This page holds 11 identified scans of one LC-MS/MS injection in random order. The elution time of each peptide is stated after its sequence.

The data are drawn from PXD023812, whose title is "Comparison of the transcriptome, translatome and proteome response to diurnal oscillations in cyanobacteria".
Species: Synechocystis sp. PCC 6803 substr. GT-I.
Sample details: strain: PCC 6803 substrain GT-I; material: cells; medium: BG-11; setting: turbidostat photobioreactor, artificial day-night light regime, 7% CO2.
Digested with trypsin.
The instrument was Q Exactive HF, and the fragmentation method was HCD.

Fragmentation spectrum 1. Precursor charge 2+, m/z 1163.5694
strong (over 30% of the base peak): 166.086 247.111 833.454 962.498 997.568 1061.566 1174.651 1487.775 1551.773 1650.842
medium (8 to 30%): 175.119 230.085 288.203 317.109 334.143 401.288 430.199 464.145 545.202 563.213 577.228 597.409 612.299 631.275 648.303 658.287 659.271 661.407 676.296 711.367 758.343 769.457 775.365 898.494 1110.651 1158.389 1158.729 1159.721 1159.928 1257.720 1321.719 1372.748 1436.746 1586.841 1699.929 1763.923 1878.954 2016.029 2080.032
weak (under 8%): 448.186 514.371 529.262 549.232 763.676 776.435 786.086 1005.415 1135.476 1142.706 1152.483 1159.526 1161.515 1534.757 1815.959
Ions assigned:
y_1 +R: 175.119
y_2 +L: 288.203
y_3 +I: 401.288
y_4 +L: 514.371
y_5 +M[+15.9949]: 661.407
y_6 +D: 776.435
y_7 +G: 833.454
y_8 +E: 962.498
y_9 +V: 1061.566
y_10 +I: 1174.651
y_11 +F: 1321.719
y_12 +D: 1436.746
y_13 +D: 1551.773
y_14 +V: 1650.842
y_15 +L: 1763.923
y_16 +D: 1878.954
y_18 +SN: 2080.032
b_2 +VM[+15.9949]: 247.111
b_3 +S: 334.143
b_4 +N: 448.186
b_5 +D: 563.213
b_6 +L: 676.296
b_7 +V: 775.365
b_9 +DD: 1005.415
b_10 +F: 1152.483
y_5-CH4SO: 597.409
y_7-CH4SO: 769.457
y_8-CH4SO: 898.494
y_9-CH4SO: 997.568
y_10-CH4SO: 1110.651
y_11-CH4SO: 1257.720
y_12-CH4SO: 1372.748
y_13-CH4SO: 1487.775
y_13-NH3: 1534.757
y_14-CH4SO: 1586.841
y_15-CH4SO: 1699.929
y_18-CH4SO: 2016.029
b_5-H2O: 545.202
b_6-CH4SO: 612.299
b_6-H2O: 658.287
b_6-NH3: 659.271
b_7-CH4SO: 711.367
b_7-NH3: 758.343
a_6: 648.303
int SND: 317.109
int M[+15.9949]SND: 464.145
Candidate: VM[+15.9949]SNDLVDDFIVEGDM[+15.9949]LILR
Est. probability: 99%
RT: 75.0 min

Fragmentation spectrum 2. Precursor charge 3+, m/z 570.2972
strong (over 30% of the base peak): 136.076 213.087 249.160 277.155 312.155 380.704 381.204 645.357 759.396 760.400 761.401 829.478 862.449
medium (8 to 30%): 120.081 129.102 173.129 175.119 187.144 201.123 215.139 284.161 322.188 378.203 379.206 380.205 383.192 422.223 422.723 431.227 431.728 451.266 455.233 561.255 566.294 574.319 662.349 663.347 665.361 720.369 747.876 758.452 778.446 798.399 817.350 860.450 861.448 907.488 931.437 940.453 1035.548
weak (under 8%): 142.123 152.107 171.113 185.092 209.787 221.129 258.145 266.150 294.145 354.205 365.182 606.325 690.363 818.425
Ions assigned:
y_1 +R: 175.119
y_3 +LY: 451.266
y_4 +D: 566.294
y_5 +V: 665.361
y_6 +L: 778.446
y_7 +E: 907.488
y_8 +Q: 1035.548
y_11++ +TDK: 690.363
y_12++ +D: 747.876
y_13++ +T: 798.399
b_2 +LT: 215.139
b_8: 931.437
b_3-H2O: 312.155
a_2: 187.144
imm. Y: 136.076
Candidate: LTDTDKQELVDLYR
Est. probability: 99%
RT: 38.0 min

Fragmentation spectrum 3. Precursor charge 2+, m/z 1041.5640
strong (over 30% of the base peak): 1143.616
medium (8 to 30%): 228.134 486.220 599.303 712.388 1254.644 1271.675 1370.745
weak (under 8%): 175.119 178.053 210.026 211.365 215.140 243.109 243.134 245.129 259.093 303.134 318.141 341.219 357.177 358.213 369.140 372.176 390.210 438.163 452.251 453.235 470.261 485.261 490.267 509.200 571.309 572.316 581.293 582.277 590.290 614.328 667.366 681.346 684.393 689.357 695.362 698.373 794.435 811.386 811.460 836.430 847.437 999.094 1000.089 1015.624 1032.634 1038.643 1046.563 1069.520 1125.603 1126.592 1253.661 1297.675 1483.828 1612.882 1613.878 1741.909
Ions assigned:
y_1 +R: 175.119
y_3 +NT: 390.210
y_5 +AE: 590.290
y_6 +V: 689.357
y_7 +F: 836.430
y_9 +PL: 1046.563
y_10 +P: 1143.616
y_10++: 572.316
y_11 +Q: 1271.675
y_12 +V: 1370.745
y_13 +I: 1483.828
y_14 +E: 1612.882
y_15 +E: 1741.909
b_2 +IN: 228.134
b_3 +L: 341.219
b_4 +E: 470.261
b_5 +E: 599.303
b_6 +I: 712.388
b_7 +V: 811.460
y_10-H2O: 1125.603
y_10-NH3: 1126.592
y_11-H2O: 1253.661
y_11-NH3: 1254.644
b_4-H2O: 452.251
b_4-NH3: 453.235
b_5-H2O: 581.293
b_5-NH3: 582.277
b_6-NH3: 695.362
b_7-NH3: 794.435
a_5: 571.309
a_6: 684.393
int LE-CO: 215.140
int LE: 243.134
int EE: 259.093
int NLE: 357.177
int PLF: 358.213
int LEE: 372.176
int LEEI: 485.261
int NLEE: 486.220
y_14 M+1: 1613.878
Candidate: INLEEIVQPPLFVAENTR
Est. probability: 99%
RT: 65.3 min

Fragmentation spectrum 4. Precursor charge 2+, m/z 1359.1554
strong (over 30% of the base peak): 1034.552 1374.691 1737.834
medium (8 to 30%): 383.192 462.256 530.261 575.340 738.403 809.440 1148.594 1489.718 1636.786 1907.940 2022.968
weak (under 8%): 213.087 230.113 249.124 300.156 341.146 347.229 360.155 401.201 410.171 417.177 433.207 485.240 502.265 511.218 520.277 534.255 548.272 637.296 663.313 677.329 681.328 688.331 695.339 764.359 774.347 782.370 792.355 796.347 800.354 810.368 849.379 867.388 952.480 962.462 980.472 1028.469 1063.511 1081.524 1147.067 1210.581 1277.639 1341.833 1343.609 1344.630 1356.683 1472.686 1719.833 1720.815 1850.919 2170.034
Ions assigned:
y_3 +SLK: 347.229
y_4 +D: 462.256
y_5 +L: 575.340
y_6 +Y: 738.403
y_7 +A: 809.440
y_9 +PQ: 1034.552
y_10 +N: 1148.594
y_11 +E: 1277.639
y_12 +P: 1374.691
y_13 +D: 1489.718
y_14 +F: 1636.786
y_15 +T: 1737.834
y_16 +I: 1850.919
y_17 +G: 1907.940
y_18 +D: 2022.968
y_19 +F: 2170.034
b_3 +GIE: 300.156
b_4 +T: 401.201
b_5 +F: 548.272
b_6 +F: 695.339
b_7 +D: 810.368
b_8 +G: 867.388
b_9 +I: 980.472
b_10 +T: 1081.524
b_12 +FD: 1343.609
y_12-H2O: 1356.683
y_13-NH3: 1472.686
y_15-H2O: 1719.833
y_15-NH3: 1720.815
b_4-H2O: 383.192
b_5-H2O: 530.261
b_6-H2O: 677.329
b_7-H2O: 792.355
b_8-H2O: 849.379
b_9-H2O: 962.462
b_10-H2O: 1063.511
b_11-H2O: 1210.581
a_5: 520.277
a_7: 782.370
a_9: 952.480
int DP: 213.087
int TF: 249.124
int PEN: 341.146
int FDP: 360.155
int FFD: 410.171
int FDGI: 433.207
int TFFD: 511.218
int PENPQA: 637.296
int PQAYLD: 688.331
Candidate: GIETFFDGITFDPENPQAYLDSLK
Est. probability: 99%
RT: 74.0 min

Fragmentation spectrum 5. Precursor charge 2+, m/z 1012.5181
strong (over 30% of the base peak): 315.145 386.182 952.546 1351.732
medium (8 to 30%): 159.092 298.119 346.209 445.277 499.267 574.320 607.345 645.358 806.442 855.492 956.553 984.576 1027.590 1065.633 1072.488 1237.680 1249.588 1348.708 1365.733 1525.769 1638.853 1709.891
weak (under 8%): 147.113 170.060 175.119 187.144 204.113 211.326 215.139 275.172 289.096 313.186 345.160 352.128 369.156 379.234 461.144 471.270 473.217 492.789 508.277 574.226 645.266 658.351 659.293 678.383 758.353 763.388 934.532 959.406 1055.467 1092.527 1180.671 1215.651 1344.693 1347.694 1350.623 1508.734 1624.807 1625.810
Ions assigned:
y_1 +K: 147.113
y_2 +Q: 275.172
y_3 +A: 346.209
y_4 +V: 445.277
y_5 +E: 574.320
y_6 +A: 645.358
y_8 +PI: 855.492
y_9 +P: 952.546
y_10 +L: 1065.633
y_12 +GD: 1237.680
y_13 +Q: 1365.733
y_14 +C[+57.0215]: 1525.769
y_14++: 763.388
y_15 +L: 1638.853
y_16 +A: 1709.891
b_2 +WQ: 315.145
b_3 +A: 386.182
b_4 +L: 499.267
b_5 +C[+57.0215]: 659.293
b_8 +QGD: 959.406
b_9 +L: 1072.488
y_9-H2O: 934.532
y_13-NH3: 1348.708
y_14-NH3: 1508.734
b_2-NH3: 298.119
b_3-NH3: 369.156
b_9-NH3: 1055.467
a_4: 471.270
int C[+57.0215]Q: 289.096
int QAL: 313.186
int ALC[+57.0215]: 345.160
int PPIA: 379.234
int C[+57.0215]QGD: 461.144
int QALC[+57.0215]: 473.217
int PPIAE: 508.277
int PPIAEV: 607.345
imm. W: 159.092
Candidate: WQALC[+57.0215]QGDLPPIAEVAQK
Est. probability: 99%
RT: 53.1 min

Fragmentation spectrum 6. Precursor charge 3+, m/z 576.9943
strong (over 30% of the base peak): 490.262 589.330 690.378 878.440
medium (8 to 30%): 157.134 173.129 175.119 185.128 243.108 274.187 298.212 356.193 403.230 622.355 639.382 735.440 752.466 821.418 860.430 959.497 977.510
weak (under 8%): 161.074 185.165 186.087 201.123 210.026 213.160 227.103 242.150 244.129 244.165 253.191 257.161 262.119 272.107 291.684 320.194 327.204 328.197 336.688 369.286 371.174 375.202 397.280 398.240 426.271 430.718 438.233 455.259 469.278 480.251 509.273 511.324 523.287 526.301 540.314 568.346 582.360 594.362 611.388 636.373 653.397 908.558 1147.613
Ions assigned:
y_1 +R: 175.119
y_2 +V: 274.187
y_3 +E: 403.230
y_4 +S: 490.262
y_5 +V: 589.330
y_6 +T: 690.378
y_7 +M: 821.418
y_8 +G: 878.440
y_9 +V: 977.510
y_11 +GI: 1147.613
b_2 +IA: 185.128
b_3 +L: 298.212
b_4 +V: 397.280
b_5 +N: 511.324
b_6 +A: 582.360
b_7 +G: 639.382
b_8 +I: 752.466
b_10 +VG: 908.558
y_2-NH3: 257.161
y_6-H2O++: 336.688
y_8-H2O: 860.430
y_8-H2O++: 430.718
y_9-H2O: 959.497
y_9-H2O++: 480.251
b_7-NH3: 622.355
b_8-NH3: 735.440
a_2: 157.134
a_4: 369.286
a_7: 611.388
int TV-CO: 173.129
int LV-CO: 185.165
int NA: 186.087
int TV: 201.123
int LV: 213.160
int AGI: 242.150
int NAG: 243.108
int LVN: 327.204
int NAGI: 356.193
int ALVN: 398.240
Candidate: IALVNAGIVGMTVSEVR
Est. probability: 99%
RT: 56.7 min

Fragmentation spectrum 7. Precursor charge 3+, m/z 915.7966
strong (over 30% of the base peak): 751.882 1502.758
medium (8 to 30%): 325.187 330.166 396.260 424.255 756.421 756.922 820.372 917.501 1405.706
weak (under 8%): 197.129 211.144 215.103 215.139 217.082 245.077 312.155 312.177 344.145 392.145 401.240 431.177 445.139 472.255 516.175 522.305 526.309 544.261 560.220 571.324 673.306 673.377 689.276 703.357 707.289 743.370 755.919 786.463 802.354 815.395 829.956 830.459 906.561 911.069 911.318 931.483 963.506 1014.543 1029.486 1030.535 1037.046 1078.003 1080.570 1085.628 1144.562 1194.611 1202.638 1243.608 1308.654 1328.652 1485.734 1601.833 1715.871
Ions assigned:
y_2 +HR: 312.177
y_4 +TL: 526.309
y_5 +F: 673.377
y_6 +L: 786.463
y_7 +M: 917.501
y_8 +Y: 1080.570
y_9 +N: 1194.611
y_10 +N: 1308.654
y_11 +P: 1405.706
y_11++: 703.357
y_12 +P: 1502.758
y_12++: 751.882
y_13 +V: 1601.833
y_14 +N: 1715.871
y_16++ +PI: 963.506
y_17++ +F: 1037.046
b_2 +IT: 215.139
b_3 +D: 330.166
b_5 +VD: 544.261
b_6 +E: 673.306
b_7 +F: 820.372
b_10 +PIN: 1144.562
y_12-NH3: 1485.734
y_12-NH3++: 743.370
b_2-H2O: 197.129
b_3-H2O: 312.155
int PI: 211.144
int DV: 215.103
int TD: 217.082
int DE: 245.077
int PIN: 325.187
int VDE: 344.145
int DEF: 392.145
int PINV: 424.255
int TDVD: 431.177
int FPIN: 472.255
Candidate: ITDVDEFPINVPPNNYMLFTLHR
Est. probability: 99%
RT: 61.5 min

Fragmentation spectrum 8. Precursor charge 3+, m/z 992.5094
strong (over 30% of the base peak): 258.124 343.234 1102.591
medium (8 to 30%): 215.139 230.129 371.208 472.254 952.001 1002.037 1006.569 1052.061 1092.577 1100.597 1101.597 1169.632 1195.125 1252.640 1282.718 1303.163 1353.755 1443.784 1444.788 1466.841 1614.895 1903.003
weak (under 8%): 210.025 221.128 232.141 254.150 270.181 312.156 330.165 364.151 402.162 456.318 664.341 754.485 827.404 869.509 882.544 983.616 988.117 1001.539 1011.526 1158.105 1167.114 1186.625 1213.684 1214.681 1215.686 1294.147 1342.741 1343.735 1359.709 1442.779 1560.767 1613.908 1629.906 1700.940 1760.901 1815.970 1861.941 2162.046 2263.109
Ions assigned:
y_3 +PVK: 343.234
y_4 +I: 456.318
y_7 +QGL: 754.485
y_8 +D: 869.509
y_9 +H: 1006.569
y_10 +Y: 1169.632
y_11 +L: 1282.718
y_12 +A: 1353.755
y_13 +L: 1466.841
y_14 +Y: 1629.906
y_15 +A: 1700.940
y_16 +D: 1815.970
y_17 +S: 1903.003
y_17++: 952.001
y_18++ +V: 1001.539
y_19++ +T: 1052.061
y_20++ +T: 1102.591
y_22++ +GQ: 1195.125
y_23++ +D: 1252.640
y_24++ +T: 1303.163
y_25++ +L: 1359.709
b_2 +AW: 258.124
b_3 +L: 371.208
b_4 +T: 472.254
y_21-NH3++: 1158.105
y_24-H2O++: 1294.147
a_2: 230.129
int LT: 215.139
int LTD-H2O: 312.156
int LTD: 330.165
int TDGQ: 402.162
y_18++ M+1: 1002.037
Candidate: AWLTDGQTTVSDAYLALYHDQGLIPVK
Est. probability: 99%
RT: 62.0 min

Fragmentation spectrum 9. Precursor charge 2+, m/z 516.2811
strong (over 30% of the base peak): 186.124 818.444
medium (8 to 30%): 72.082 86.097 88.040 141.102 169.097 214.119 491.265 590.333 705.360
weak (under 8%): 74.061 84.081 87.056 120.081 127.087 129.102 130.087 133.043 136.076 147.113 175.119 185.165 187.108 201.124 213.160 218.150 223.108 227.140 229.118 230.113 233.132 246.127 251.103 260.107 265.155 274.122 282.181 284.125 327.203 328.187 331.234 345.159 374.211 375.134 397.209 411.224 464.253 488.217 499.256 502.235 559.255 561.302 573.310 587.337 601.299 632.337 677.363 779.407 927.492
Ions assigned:
y_1 +K: 147.113
y_2 +A: 218.150
y_3 +L: 331.234
y_4 +C[+57.0215]: 491.265
y_5 +V: 590.333
y_6 +D: 705.360
y_7 +I: 818.444
b_2 +NV: 214.119
b_3 +I: 327.203
y_1-H2O: 129.102
y_1-NH3: 130.087
y_2-NH3: 201.124
y_5-NH3: 573.310
a_1: 87.056
a_2: 186.124
int VI-CO: 185.165
int VI: 213.160
int ID: 229.118
int C[+57.0215]L-CO: 246.127
int VC[+57.0215]: 260.107
int C[+57.0215]L: 274.122
int VID: 328.187
int C[+57.0215]LA: 345.159
int DVC[+57.0215]: 375.134
int IDVC[+57.0215]: 488.217
imm. V: 72.082
imm. K-NH3: 84.081
imm. L/I: 86.097
imm. D: 88.040
imm. C(cam): 133.043
Candidate: NVIDVC[+57.0215]LAK
Est. probability: 99%
RT: 38.4 min

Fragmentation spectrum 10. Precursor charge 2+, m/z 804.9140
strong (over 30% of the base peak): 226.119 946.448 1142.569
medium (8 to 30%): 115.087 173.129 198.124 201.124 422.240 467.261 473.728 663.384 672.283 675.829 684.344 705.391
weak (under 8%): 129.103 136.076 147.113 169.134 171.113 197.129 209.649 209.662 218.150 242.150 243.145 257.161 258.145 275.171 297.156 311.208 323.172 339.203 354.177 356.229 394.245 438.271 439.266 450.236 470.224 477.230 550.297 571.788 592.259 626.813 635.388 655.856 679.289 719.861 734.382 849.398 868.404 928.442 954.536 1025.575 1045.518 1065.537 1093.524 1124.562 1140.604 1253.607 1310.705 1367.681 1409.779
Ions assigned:
y_1 +K: 147.113
y_2 +Q: 275.171
y_4 +SD: 477.230
y_5 +D: 592.259
y_6 +S: 679.289
y_8 +GL: 849.398
y_9 +P: 946.448
y_9++: 473.728
y_10 +V: 1045.518
y_11 +P: 1142.569
y_11++: 571.788
y_13 +PQ: 1367.681
y_13++: 684.344
y_14++ +A: 719.861
b_2 +IG: 171.113
b_3 +A: 242.150
b_4 +P: 339.203
b_5 +Q: 467.261
b_7 +PV: 663.384
y_1-H2O: 129.103
y_2-H2O: 257.161
y_2-NH3: 258.145
y_9-H2O: 928.442
y_11-H2O: 1124.562
y_12-NH3: 1253.607
y_12-H2O++: 626.813
y_13-NH3++: 675.829
b_5-NH3: 450.236
a_4: 311.208
a_5: 439.266
a_7: 635.388
int PV-CO: 169.134
int LS-CO: 173.129
int PV: 197.129
int PQ-CO: 198.124
int LS: 201.124
int PQ: 226.119
int APQ: 297.156
int PQP: 323.172
int GAPQ: 354.177
int PQPV: 422.240
int PGLSD: 470.224
Candidate: IGAPQPVPGLSDSDQK
Est. probability: 99%
RT: 36.3 min

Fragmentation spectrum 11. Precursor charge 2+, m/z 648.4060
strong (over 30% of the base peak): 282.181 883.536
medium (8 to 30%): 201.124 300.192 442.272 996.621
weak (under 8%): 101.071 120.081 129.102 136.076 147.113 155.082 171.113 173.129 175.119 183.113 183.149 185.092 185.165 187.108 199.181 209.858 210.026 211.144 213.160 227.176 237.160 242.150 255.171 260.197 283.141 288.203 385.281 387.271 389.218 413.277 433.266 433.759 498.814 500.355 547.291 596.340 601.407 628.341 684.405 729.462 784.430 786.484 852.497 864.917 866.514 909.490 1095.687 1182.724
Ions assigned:
y_1 +R: 175.119
y_2 +L: 288.203
y_3 +V: 387.271
y_4 +L: 500.355
y_5 +T: 601.407
y_6 +Q: 729.462
y_7 +G: 786.484
y_8 +P: 883.536
y_8++: 442.272
y_9 +L: 996.621
y_9++: 498.814
y_10 +V: 1095.687
y_11 +S: 1182.724
b_2 +IS: 201.124
b_3 +V: 300.192
b_4 +L: 413.277
y_8-NH3: 866.514
y_8-H2O++: 433.266
y_8-NH3++: 433.759
b_2-H2O: 183.113
b_3-H2O: 282.181
a_2: 173.129
a_4: 385.281
int PG: 155.082
int LP-CO: 183.149
int VL-CO: 185.165
int SV: 187.108
int LP: 211.144
int VL: 213.160
int PGQ: 283.141
int PGQTLV: 596.340
imm. Q: 101.071
Candidate: ISVLPGQTLVLR
Est. probability: 99%
RT: 50.9 min